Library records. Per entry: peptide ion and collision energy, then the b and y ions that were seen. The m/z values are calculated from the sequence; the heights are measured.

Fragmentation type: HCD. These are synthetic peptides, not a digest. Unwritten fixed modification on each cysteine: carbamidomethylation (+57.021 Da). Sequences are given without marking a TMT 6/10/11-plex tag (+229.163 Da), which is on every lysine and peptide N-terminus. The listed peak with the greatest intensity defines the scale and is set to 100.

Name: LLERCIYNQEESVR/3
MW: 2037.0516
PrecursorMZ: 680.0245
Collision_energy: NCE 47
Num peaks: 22
175.1190 100 y1+
274.1874 12 y2+
343.2543 55 b1+
361.2194 27 y3+
371.2447 17 b4++
451.2600 9 b5++
456.3383 32 b2+
490.2620 13 y4+
507.8020 7 b6++
585.3809 19 b3+
589.3337 5 b7++
619.3046 5 y5+
646.3552 9 b8++
710.3845 4 b9++
727.3463 1 y11++
741.4821 3 b4+
747.3632 3 y6+
774.9057 2 b10++
861.4061 5 y7+
1024.4694 5 y8+
1137.5535 2 y9+
1297.5841 1 y10+

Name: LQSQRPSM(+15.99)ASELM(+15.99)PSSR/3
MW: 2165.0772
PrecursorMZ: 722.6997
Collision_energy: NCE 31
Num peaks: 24
175.1190 43 y1+
262.1510 11 y2+
343.2543 39 b1+
421.7559 100 b5++
446.2358 43 y4+
471.3128 18 b2+
513.7983 7 b7++
558.3448 11 b3+
587.3160 14 b8++
593.2712 11 y5+
622.8346 11 b9++
666.3506 11 b10++
686.4034 21 b4+
706.3552 29 y6+
730.8719 61 b11++
787.4139 61 b12++
835.3978 11 y7+
860.9316 82 b13++
912.4224 39 y16++
922.4299 18 y8+
952.9740 25 b15++
993.4670 21 y9+
996.4901 14 b16++
1324.5872 18 y12+

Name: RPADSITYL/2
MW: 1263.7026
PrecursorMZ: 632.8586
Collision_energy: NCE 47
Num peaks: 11
132.1019 5 y1+
295.1652 7 y2+
335.1977 100 b4++
378.7137 33 b5++
386.2713 20 b1+
435.2558 4 b6++
485.7796 2 b7++
554.3612 3 b3+
669.3881 31 b4+
756.4202 11 b5+
869.5042 2 b6+

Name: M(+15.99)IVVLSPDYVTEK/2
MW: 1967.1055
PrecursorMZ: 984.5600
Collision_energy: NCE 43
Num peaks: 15
376.2757 100 y1+
377.2056 66 b1+
490.2897 29 b2+
505.3183 41 y2+
589.3581 31 b3+
606.3660 61 y3+
688.4265 15 b4+
705.4344 15 y4+
801.5106 4 b5+
868.4977 25 y5+
983.5247 2 y6+
1080.5775 21 y7+
1167.6095 10 y8+
1280.6936 4 y9+
1379.7620 3 y10+

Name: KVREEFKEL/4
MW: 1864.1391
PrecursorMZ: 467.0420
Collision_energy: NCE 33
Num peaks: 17
132.1019 39 y1+
261.1445 9 y2+
281.5374 17 b3+++
294.2177 15 b1++
324.5516 30 b4+++
343.7519 24 b2++
367.5658 100 b5+++
416.5886 22 b6+++
486.3238 4 b4++
535.6746 61 b7+++
550.8450 28 b5++
578.6888 43 b8+++
618.4024 52 y3+
624.3793 20 b6++
639.8664 13 y8++
765.4708 26 y4+
894.5134 9 y5+

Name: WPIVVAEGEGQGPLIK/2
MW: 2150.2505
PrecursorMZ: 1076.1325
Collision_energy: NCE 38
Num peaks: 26
376.2757 63 y1+
416.2495 100 b1+
489.3598 22 y2+
513.3023 9 b2+
602.4438 2 y3+
626.3864 28 b3+
699.4966 24 y4+
725.4548 31 b4+
756.5181 35 y5+
824.5232 18 b5+
884.5767 4 y6+
895.5603 8 b6+
941.5981 16 y7+
1024.6029 6 b7+
1070.6407 3 y8+
1081.6244 2 b8+
1127.6622 13 y9+
1210.6670 4 b9+
1256.7048 7 y10+
1267.6884 2 b10+
1327.7419 12 y11+
1395.7469 2 b11+
1426.8103 7 y12+
1452.7684 3 b12+
1525.8788 3 y13+
1736.0155 6 y15+

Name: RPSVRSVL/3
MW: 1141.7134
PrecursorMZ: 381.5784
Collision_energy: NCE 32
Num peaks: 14
132.1019 100 y1+
193.6393 75 b1++
231.1703 9 y2+
242.1657 6 b2++
285.6817 9 b3++
335.2159 16 b4++
379.2320 22 y7++
386.2713 12 b1+
413.2664 9 b5++
456.7825 9 b6++
474.3035 22 y4+
573.3719 16 y5+
660.4039 19 y6+
757.4567 59 y7+

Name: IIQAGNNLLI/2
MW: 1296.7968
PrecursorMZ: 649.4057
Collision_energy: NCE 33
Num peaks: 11
132.1019 2 y1+
245.1860 34 y2+
343.2543 11 b1+
456.3383 23 b2+
584.3969 51 b3+
655.4340 38 b4+
712.4555 26 b5+
826.4984 28 b6+
940.5413 100 b7+
1053.6254 43 b8+
1166.7095 2 b9+

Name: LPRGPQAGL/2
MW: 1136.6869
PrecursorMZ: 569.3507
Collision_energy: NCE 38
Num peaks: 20
132.1019 20 y1+
189.1234 31 y2+
260.1605 9 y3+
327.2184 11 b4++
343.2543 96 b1+
375.7448 38 b5++
388.2191 2 y4+
439.7741 32 b6++
475.2927 19 b7++
485.2718 10 y5+
503.8034 23 b8++
542.2933 9 y6+
596.4081 10 b3+
653.4296 3 b4+
698.3944 3 y7+
750.4824 3 b5+
795.4471 100 y8+
878.5410 3 b6+
949.5781 1 b7+
1006.5995 2 b8+

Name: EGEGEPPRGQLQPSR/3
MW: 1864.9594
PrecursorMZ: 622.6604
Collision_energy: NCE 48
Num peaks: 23
175.1190 100 y1+
262.1510 8 y2+
359.2128 84 b1+
416.2343 27 b2+
471.2674 5 y8++
487.2623 12 y4+
519.7938 11 y9++
541.2774 4 b8++
545.2769 62 b3+
568.3202 82 y10++
569.7881 4 b9++
600.3464 16 y5+
602.2983 79 b4+
633.8174 28 b10++
661.3522 8 y12++
690.3595 7 b11++
725.8735 1 y13++
728.4050 5 y6+
731.3409 81 b5+
754.3887 12 b12++
785.4265 43 y7+
828.3937 4 b6+
846.4312 4 b14++

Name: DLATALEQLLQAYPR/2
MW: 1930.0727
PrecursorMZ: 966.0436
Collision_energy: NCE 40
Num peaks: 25
175.1190 12 y1+
272.1717 24 y2+
345.1971 100 b1+
435.2350 8 y3+
458.2812 41 b2+
506.2722 10 y4+
529.3184 34 b3+
630.3660 28 b4+
634.3307 7 y5+
701.4031 47 b5+
747.4148 7 y6+
814.4872 30 b6+
860.4988 6 y7+
943.5298 27 b7+
988.5574 17 y8+
1071.5884 24 b8+
1117.6000 11 y9+
1184.6724 8 b9+
1230.6841 9 y10+
1297.7565 3 b10+
1301.7212 12 y11+
1402.7689 13 y12+
1425.8151 1 b11+
1473.8060 12 y13+
1586.8900 12 y14+

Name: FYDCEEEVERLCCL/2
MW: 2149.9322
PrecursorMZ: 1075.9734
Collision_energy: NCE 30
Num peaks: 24
292.1326 12 y2+
377.2386 36 b1+
452.1632 10 y3+
540.3019 20 b2+
655.3289 100 b3+
721.3484 23 y5+
793.8533 22 b10++
815.3596 8 b4+
850.3910 16 y6+
930.4107 11 b12++
944.4022 20 b5+
949.4594 19 y7+
1010.4260 22 b13++
1073.4447 22 b6+
1078.5020 14 y8+
1202.4873 29 b7+
1207.5446 17 y9+
1301.5558 14 b8+
1336.5872 6 y10+
1430.5984 18 b9+
1496.6178 53 y11+
1611.6448 11 y12+
1699.7834 5 b11+
1774.7081 12 y13+

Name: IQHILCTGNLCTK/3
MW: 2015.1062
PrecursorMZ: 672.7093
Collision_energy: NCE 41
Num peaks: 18
304.6895 49 b3++
319.1807 2 y3++
343.2543 22 b1+
361.2315 23 b4++
376.2757 38 y1+
417.7736 10 b5++
471.3128 86 b2+
477.3234 30 y2+
497.7889 1 b6++
608.3718 100 b3+
637.3541 33 y3+
721.4558 20 b4+
750.4381 8 y4+
834.5399 10 b5+
864.4811 3 y5+
921.5025 6 y6+
1022.5502 4 y7+
1182.5808 3 y8+